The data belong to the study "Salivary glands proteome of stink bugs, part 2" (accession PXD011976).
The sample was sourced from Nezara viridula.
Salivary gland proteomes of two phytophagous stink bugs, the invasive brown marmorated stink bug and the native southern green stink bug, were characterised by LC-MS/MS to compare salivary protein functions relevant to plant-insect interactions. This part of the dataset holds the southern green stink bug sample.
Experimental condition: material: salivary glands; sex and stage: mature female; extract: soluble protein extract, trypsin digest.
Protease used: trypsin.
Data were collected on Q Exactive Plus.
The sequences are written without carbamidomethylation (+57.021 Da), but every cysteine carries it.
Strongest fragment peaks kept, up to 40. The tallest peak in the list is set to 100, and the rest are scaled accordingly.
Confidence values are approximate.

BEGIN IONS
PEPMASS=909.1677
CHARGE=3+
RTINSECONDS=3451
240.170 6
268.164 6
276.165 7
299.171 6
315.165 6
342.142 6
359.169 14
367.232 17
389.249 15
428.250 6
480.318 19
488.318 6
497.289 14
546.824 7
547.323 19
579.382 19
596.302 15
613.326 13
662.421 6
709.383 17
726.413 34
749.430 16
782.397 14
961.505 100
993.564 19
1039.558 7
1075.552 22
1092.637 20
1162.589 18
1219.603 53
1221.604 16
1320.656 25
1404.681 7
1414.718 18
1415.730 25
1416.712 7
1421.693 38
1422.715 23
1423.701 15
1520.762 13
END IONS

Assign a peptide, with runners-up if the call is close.
VAQSNLIPGIVLVTTGSNPDNFVITR
Chance of being right: 99%

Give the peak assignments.
internal-IPG: 268.164
y2: 276.165
b3: 299.171
internal-SNL: 315.165
internal-PGIV: 367.232
y3: 389.249
internal-SNLI: 428.250
internal-PGIVL: 480.318
y4: 488.318
internal-PGIVLV: 579.382
b6-NH3: 596.302
b6: 613.326
b7-NH3: 709.383
b7: 726.413
y6: 749.430
y8: 961.505
b10: 993.564
y9: 1075.552
b11: 1092.637
y10: 1162.589
y11: 1219.603
y12: 1320.656
y13-NH3: 1404.681
y13: 1421.693
y14: 1520.762